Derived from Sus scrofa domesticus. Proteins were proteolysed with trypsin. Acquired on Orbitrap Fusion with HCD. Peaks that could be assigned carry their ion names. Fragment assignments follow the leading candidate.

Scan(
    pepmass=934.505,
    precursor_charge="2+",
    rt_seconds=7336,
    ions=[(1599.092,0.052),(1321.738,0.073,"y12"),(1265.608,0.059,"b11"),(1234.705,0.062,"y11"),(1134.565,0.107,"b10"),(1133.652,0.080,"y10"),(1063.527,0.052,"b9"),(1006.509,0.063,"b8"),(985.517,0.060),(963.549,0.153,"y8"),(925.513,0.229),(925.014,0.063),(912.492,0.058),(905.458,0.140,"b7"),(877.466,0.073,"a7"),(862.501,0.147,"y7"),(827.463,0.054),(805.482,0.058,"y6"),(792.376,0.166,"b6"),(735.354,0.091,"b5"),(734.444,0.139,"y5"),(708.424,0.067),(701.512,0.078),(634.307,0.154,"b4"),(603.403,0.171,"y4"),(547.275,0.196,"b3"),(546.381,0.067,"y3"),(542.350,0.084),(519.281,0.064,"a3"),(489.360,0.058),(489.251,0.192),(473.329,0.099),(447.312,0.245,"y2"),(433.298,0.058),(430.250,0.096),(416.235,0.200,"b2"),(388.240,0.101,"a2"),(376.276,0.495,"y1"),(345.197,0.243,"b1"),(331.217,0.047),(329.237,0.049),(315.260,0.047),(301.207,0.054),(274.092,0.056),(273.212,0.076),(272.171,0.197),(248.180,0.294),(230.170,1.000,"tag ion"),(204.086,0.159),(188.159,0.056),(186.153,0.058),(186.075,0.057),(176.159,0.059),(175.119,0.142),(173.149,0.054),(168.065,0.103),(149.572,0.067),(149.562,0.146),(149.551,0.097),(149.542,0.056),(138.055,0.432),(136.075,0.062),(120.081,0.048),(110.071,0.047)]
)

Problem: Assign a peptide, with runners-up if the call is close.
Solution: (+229.16)-DAMSTGLTGAMGVAK(+229.16) [0.99]

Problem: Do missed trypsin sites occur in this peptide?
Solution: None.

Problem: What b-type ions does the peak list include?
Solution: b1, b2, b3, b4, b5, b6, b7, b8, b9, b10 and b11.